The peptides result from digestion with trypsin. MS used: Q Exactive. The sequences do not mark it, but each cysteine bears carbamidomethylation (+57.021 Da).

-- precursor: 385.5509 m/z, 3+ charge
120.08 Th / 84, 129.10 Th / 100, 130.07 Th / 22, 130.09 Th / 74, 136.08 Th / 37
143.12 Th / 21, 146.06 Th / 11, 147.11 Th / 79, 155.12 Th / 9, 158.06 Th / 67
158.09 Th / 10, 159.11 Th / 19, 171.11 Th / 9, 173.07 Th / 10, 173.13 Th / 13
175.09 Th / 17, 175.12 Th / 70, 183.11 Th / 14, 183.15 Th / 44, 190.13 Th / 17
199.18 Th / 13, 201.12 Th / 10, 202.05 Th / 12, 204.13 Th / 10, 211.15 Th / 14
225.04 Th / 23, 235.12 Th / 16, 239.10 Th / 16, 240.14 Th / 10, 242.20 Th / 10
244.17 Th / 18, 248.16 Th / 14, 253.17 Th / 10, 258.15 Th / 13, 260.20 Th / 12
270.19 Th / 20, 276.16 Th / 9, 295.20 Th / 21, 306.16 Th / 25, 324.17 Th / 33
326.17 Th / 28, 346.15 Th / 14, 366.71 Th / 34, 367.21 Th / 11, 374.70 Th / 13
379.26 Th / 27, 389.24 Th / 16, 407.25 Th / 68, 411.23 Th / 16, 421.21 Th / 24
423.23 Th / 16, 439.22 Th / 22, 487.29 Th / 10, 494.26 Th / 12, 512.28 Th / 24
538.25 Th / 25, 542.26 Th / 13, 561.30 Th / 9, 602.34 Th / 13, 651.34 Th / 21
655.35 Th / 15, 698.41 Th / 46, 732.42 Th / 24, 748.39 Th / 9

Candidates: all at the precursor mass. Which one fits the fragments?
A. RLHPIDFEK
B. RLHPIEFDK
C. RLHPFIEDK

Selected: A, RLHPIDFEK. A count of matched b and y ions gives 13 for A, 9 for B and 8 for C.

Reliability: 0.99
Fragment assignments:
129.10: y1-H2O
120.08: imm(F)
147.11: y1
130.09: y1-NH3
407.25: b3
366.71: b6 2+
326.17: y5 2+
379.26: a3
538.25: y4
732.42: b6
651.34: y5
270.19: b2
423.23: y3
389.24: b3-H2O
374.70: y6 2+
258.15: y2-H2O
242.20: a2
204.13: b3 2+
253.17: b2-NH3
276.16: y2
748.39: y6